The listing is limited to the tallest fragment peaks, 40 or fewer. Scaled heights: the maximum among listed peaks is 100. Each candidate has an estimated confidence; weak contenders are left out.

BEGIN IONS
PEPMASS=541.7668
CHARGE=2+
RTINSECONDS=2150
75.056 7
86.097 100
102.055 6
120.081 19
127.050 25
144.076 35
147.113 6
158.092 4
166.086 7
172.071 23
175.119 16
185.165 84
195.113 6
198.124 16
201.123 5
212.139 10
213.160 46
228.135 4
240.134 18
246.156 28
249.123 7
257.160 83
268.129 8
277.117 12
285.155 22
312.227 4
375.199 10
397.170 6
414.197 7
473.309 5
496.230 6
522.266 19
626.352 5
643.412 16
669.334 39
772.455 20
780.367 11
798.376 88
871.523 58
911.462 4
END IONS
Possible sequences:
1. [Carbamidomethyl]-NIEFFEAR (confidence 0.80)
Neutral mass: 1081.519 Da
Peak identities:
86.10 → L/I immonium
102.06 → E immonium
120.08 → F immonium
144.08 → a1
158.09 → y1-NH3
172.07 → b1
175.12 → y1
246.16 → y2
249.12 → internal EF-CO
257.16 → a2
268.13 → b2-NH3
277.12 → internal EF
285.16 → b2
375.20 → y3
397.17 → b3-NH3
414.20 → b3
522.27 → y4
669.33 → y5
780.37 → y6-H2O
798.38 → y6
911.46 → y7

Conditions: Conditions of this sample: method: data-dependent acquisition. The proteins were cleaved with trypsin. Ion dissociation was performed by HCD.